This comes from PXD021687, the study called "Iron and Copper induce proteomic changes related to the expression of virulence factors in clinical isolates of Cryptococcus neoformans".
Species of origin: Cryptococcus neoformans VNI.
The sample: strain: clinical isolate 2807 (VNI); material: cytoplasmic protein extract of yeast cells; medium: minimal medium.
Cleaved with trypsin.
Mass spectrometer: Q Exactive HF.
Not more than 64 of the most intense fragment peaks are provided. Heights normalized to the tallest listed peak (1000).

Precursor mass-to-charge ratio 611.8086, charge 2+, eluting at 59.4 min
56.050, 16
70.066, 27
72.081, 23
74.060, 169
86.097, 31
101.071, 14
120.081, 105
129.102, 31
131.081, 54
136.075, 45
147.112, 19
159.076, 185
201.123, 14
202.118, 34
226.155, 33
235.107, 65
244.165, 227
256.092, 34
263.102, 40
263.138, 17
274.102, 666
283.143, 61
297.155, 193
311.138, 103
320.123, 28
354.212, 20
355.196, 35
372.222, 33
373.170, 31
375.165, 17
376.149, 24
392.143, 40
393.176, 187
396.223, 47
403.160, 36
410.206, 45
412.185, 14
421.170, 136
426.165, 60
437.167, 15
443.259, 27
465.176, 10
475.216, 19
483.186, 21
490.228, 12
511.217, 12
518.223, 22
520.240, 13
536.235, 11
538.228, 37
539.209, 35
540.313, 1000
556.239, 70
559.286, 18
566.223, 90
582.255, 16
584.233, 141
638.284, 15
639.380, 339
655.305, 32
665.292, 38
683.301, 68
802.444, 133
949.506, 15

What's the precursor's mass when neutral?
1221.603 Da, obtained as 2 × (m/z − 1.00728).

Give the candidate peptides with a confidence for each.
TGDFYVPAQPK
Reliability: high, 99%

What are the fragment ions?
y5 = 540.31 | b3 = 274.10 | y6 = 639.38 | y2 = 244.17 | int PAQ = 297.16 | a4 = 393.18 | b2 = 159.08 | a1 = 74.06 | b5 = 584.23 | b4 = 421.17 | y7 = 802.44 | imm F = 120.08 | int FY = 311.14 | b5-H2O = 566.22 | a5 = 556.24 | b6 = 683.30 | int DF-CO = 235.11 | int FY-CO = 283.14 | int DFY = 426.17 | a2 = 131.08 | int VPAQ = 396.22 | int FYV = 410.21 | imm Y = 136.08 | int DF = 263.10 | b6-H2O = 665.29 | b4-H2O = 403.16 | y3-NH3 = 355.20 | b3-H2O = 256.09 | y3 = 372.22 | y2-H2O = 226.16 | a6 = 655.31 | y1-H2O = 129.10 | int GDF = 320.12 | y4 = 443.26 | imm P = 70.07 | imm V = 72.08 | int GDFY = 483.19 | y3-H2O = 354.21 | y1 = 147.11 | int YV = 263.14 | y8 = 949.51 | imm Q = 101.07

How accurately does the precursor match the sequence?
Using the theoretical m/z of 611.8088, one obtains an error of -0.3 ppm.

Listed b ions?
b2, b3, b4, b5 and b6.